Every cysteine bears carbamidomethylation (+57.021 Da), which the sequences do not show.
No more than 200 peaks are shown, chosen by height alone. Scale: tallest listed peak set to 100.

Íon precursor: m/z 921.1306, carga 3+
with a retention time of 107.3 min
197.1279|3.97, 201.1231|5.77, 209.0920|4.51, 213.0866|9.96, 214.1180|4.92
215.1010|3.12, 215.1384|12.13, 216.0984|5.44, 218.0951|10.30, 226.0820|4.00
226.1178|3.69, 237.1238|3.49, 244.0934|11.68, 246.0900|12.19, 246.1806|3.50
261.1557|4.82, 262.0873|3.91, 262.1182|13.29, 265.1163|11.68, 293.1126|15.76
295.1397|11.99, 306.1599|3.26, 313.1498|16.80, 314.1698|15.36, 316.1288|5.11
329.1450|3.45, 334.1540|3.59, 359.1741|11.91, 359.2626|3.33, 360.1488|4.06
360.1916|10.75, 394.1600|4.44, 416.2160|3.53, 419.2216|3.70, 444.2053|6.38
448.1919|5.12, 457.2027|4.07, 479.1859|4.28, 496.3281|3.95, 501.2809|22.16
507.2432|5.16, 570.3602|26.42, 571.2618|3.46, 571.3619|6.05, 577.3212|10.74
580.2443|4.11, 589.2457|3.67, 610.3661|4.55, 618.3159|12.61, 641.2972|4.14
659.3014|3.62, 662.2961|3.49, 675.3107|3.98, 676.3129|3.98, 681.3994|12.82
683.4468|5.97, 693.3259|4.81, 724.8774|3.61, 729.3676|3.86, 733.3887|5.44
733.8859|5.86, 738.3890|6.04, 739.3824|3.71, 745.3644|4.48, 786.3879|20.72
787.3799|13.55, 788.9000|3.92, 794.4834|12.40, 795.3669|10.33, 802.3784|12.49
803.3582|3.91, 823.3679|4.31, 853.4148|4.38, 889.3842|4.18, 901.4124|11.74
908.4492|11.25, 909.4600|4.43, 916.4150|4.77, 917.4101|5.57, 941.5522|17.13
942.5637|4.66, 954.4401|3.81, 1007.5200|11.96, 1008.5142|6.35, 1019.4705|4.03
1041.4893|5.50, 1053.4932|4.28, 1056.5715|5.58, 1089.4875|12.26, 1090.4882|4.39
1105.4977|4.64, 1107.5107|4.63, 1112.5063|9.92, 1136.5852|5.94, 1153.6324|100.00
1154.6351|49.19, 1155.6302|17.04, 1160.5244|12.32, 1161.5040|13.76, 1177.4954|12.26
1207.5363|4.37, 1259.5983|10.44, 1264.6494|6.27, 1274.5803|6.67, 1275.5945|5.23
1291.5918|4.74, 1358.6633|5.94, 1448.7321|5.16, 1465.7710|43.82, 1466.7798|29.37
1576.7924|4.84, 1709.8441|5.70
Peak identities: 197.1279 = b2-H2O, 215.1384 = b2, 246.1806 = y2, 295.1397 = internal-QPS-H2O, 313.1498 = internal-QPS, 329.1450 = internal-NVD, 359.2626 = y3, 360.1916 = b3-H2O, 394.1600 = internal-TYE, 457.2027 = internal-NVDQ, 496.3281 = y4, 507.2432 = b4, 577.3212 = y10 2+, 610.3661 = y5, 675.3107 = b5-H2O, 681.3994 = y6, 693.3259 = b5, 724.8774 = y13-NH3 2+, 733.3887 = y13 2+, 733.8859 = y13 2+ M+1, 788.9000 = y14-NH3 2+, 794.4834 = y7, 941.5522 = y8, 942.5637 = y8 M+1, 954.4401 = b7, 1053.4932 = b8, 1056.5715 = y9, 1153.6324 = y10, 1154.6351 = y10 M+1, 1155.6302 = y10 M+2, 1264.6494 = y11-NH3, 1448.7321 = y13-NH3, 1465.7710 = y13, 1466.7798 = y13 M+1, 1576.7924 = y14-NH3
Leading candidate: LTYEWFNVDQPSQPDFLANHLVK
Probability: 90%
PTMs: none
Elemental formula: C129H185N31O37
Precursor mass error: +5.5 ppm
Intensity explained: 43%
Bonds covered: 15 of 22
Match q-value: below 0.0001
Observed mass: 2760.370 Da
Order taken from the database: L1-T2, Y3-E4, F6-N7, D9-Q10, P11-Q13, V22-K23
Likely co-fragmented peptide: NMITGAAQM(+15.99)DGAILVVASTDGPMPQTR, 3+, precursor 921.12. Ions: 246.0900 = b2, 359.1741 = b3, 729.3676 = y6, 786.3879 = y7, 901.4124 = y8, 1177.4954 = b12, 1259.5983 = y12, 1358.6633 = y13

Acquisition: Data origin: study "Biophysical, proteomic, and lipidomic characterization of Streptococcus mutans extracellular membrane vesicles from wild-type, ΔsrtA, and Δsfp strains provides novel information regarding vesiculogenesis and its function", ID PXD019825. Sample species: Streptococcus mutans serotype C. Sample details: material: cytoplasmic membrane; medium: Terleckyj defined medium; genotype: sfp deletion. Cleaved with trypsin. The mass spectrometer used for acquisition was Q Exactive HF.